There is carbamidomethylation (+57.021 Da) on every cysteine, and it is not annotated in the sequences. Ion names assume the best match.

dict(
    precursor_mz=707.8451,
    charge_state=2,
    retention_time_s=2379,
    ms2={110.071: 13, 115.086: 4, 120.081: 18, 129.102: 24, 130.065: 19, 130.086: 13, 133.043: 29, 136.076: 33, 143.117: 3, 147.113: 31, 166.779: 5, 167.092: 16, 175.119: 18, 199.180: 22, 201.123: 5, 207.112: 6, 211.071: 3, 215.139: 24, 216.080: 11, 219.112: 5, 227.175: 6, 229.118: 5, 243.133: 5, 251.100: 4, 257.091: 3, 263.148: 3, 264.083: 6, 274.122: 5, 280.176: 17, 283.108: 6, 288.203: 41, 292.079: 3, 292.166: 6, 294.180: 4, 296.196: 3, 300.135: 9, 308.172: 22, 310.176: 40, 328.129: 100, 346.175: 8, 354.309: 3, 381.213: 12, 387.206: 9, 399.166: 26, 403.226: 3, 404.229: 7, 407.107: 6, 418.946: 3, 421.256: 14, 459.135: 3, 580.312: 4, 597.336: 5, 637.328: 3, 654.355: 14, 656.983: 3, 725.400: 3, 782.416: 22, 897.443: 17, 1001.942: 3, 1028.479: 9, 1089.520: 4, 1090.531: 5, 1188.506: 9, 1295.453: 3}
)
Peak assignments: y1 175.119; y2 288.203; y3 403.226; y5 597.336; y6 654.355; y7 725.400; y8 782.416; y9 897.443; y10 1028.479; y11 1188.506; b2 227.175; b3 387.206; y5-NH3 580.312; y6-NH3 637.328; a2 199.180; internal CMD 407.107; imm. C(cam) 133.043
Match: LLCMDGAGPPDLR
Confidence in the match: near certain
Elemental formula: C59H99N17O19S2; Intensity explained: 28%; Bonds covered: 10 of 12; Residues whose order the peaks leave open: none

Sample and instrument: Source species: Homo sapiens. Experimental condition: clinical group: histologically normal; time: adult; material: monocytes; extract: basic reversed-phase peptide fractionation; method: basic reversed-phase fractionation, LTQ Orbitrap Velos; fraction: 22. Precursor fragmentation: HCD.